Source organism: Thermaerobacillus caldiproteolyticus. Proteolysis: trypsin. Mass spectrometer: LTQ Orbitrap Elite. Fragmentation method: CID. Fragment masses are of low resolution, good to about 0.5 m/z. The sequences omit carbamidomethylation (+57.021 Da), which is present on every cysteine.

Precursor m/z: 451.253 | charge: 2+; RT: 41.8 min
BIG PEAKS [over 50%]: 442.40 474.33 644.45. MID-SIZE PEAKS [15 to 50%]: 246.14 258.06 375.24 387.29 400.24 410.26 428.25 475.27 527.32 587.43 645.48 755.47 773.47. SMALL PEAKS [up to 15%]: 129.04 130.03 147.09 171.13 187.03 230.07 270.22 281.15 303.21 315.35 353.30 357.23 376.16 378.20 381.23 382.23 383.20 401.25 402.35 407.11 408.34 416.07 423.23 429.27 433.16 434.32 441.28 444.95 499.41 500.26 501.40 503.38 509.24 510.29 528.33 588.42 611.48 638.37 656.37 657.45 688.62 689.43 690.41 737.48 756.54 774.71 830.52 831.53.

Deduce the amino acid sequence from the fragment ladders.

Converting the precursor at m/z 451.253 (2+) to neutral mass gives 900.491 Da.

y series read C-terminus first; origin at water plus a proton (19.018):
y1 147.09: +128.07 = K/Q
y2 246.14: +99.05 = V
y3 375.24: +129.10 = E
y4 474.33: +99.09 = V
y5 587.43: +113.10 = L/I
y6 644.45: +57.02 = G
y7 773.47: +129.02 = E
y8 830.52: +57.05 = G
Subtracting the last y ion from MH+: 70.98 = A

b-ion ladder, read starting at the N-terminus, from a single proton (1.007):
b? 129.04: +128.03 = a mass that would fit K/Q, or A + G
b? 258.06: +129.02 = E
b? 428.25: +170.19 = a mass that would fit A + V, or G + L/I
b? 527.32: +99.07 = V
b? 656.37: +129.05 = E
b? 755.47: +99.10 = V
Subtract the last b ion from the whole peptide (MH+, less water): 128.02 = K/Q

Result: AGEGIVEVK, 900.492 Da (calculated). Note that the steps do not separate L from I or K from Q.

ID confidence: 99%
Peak annotations:
y1	147.09
y2	246.14
y3	375.24
y4	474.33
y5	587.43
y6	644.45
y7	773.47
y7 2+	387.29
y8	830.52
y8 2+	416.07
b2	129.04
b3	258.06
b5	428.25
b6	527.32
b7	656.37
b8	755.47
y3-H2O	357.23
b5-H2O	410.26
b6-H2O	509.24
b7-H2O	638.37
b8-H2O	737.48
a3	230.07
a5	400.24
precursor-H2O 2+	442.40
y3 iso1	376.16
b5 iso1	429.27
y4 iso1	475.27
b6 iso1	528.33
y5 iso1	588.42
y6 iso1	645.48
b7 iso1	657.45
y8 iso1	831.53